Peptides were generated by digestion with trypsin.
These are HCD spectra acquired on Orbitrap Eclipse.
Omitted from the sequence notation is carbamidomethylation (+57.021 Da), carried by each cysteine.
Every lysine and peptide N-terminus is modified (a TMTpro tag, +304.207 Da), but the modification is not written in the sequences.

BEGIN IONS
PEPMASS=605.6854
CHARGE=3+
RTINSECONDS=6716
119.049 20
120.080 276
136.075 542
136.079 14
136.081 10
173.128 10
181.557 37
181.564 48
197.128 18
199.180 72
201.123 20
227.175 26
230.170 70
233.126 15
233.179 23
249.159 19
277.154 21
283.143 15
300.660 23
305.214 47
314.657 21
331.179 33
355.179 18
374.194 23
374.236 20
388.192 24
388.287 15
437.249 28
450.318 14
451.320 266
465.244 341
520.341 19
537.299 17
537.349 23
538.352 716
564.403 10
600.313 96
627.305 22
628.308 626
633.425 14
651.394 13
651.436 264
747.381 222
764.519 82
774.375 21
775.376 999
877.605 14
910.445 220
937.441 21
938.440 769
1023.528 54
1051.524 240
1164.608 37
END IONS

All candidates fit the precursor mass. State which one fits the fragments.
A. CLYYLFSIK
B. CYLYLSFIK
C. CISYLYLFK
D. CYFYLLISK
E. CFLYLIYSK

CYFYLLISK, choice D. The number of matched b and y ions is 5 for A, 4 for B, 2 for C, 11 for D and 3 for E.

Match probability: 0.99
Fragment assignments:
451.320	y1 +K
538.352	y2 +S
651.436	y3 +I
764.519	y4 +L
877.605	y5 +L
465.244	b1 +C
628.308	b2 +Y
775.376	b3 +F
938.440	b4 +Y
1051.524	b5 +L
1164.608	b6 +L
520.341	y2-H2O
633.425	y3-H2O
437.249	a1
600.313	a2
747.381	a3
910.445	a4
1023.528	a5
173.128	int(IS-CO)
199.180	int(LL-CO)
201.123	int(IS)
227.175	int(LL)
249.159	int(YL-CO)
277.154	int(YL)
120.080	imm(F)
136.075	imm(Y)
305.214	cleaved tag